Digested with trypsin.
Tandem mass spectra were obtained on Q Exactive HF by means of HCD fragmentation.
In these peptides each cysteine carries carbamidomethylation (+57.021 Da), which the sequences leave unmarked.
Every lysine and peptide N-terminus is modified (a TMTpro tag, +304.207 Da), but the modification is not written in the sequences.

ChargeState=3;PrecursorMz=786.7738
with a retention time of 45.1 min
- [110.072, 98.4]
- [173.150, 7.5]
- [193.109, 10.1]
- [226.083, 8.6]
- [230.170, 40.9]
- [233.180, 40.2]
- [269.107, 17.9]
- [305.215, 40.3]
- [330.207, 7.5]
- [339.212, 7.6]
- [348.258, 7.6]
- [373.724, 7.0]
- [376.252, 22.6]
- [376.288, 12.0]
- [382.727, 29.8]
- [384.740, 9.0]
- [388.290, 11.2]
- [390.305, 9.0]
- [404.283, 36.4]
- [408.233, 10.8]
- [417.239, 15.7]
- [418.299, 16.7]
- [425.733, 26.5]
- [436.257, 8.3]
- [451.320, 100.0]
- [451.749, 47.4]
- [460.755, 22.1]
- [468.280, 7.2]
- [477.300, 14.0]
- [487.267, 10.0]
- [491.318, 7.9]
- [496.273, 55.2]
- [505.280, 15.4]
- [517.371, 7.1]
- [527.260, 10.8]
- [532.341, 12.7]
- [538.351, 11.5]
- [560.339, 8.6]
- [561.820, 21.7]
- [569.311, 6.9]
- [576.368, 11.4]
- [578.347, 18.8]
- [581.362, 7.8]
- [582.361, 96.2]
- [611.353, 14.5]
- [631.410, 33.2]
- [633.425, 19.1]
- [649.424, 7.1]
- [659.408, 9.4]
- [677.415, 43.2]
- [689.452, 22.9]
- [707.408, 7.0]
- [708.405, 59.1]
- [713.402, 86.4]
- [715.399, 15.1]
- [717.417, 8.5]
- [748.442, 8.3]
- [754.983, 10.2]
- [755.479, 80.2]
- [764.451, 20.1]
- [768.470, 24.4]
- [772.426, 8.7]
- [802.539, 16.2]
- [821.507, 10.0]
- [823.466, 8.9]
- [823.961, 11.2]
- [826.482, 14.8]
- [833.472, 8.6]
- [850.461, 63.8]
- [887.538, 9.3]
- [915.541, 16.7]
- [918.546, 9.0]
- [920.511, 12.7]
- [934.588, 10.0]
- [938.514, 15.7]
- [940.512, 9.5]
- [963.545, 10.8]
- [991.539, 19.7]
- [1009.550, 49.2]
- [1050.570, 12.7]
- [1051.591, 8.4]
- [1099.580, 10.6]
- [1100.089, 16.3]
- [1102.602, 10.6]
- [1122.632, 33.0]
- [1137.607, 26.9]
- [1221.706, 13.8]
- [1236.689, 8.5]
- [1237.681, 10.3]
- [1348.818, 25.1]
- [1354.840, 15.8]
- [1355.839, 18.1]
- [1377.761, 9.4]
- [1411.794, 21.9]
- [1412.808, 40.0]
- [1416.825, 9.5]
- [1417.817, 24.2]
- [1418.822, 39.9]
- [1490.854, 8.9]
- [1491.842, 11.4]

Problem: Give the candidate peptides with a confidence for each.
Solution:
#1 VSSVSSSALVSSLHMMK	confident, 99%

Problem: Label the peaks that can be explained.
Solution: y1+ 451.320, imm H 110.072, y2+ 582.361, y3+ 713.402, y4+ 850.461, b8+ 1009.550, b4+ 677.415, cleaved tag 305.215, b1+ 404.283, b9+ 1122.632, y7+ 1137.607, y4++ 425.733, b5+ 764.451, b8-H2O+ 991.539, b3+ 578.347, internal HM 269.107, b7+ 938.514, b10+ 1221.706, y6+ 1050.570, b7-H2O+ 920.511, a1+ 376.288, b14++ 13C 823.961, y5+ 963.545, b12-H2O+ 1377.761, b4-H2O+ 659.408, b13-H2O+ 1490.854, b14++ 823.466, b3-H2O+ 560.339, b6-H2O+ 833.472, y8+ 1236.689, b2+ 491.318, a4+ 649.424, y7++ 569.311

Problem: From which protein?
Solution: Coatomer subunit gamma-2 (COPG2, Q9UBF2), residues 152 to 168.

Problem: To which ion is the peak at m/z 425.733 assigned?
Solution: The peak at m/z 425.733 is assigned to y4++, which represents the last 4 residues (HMMK), charge 2+.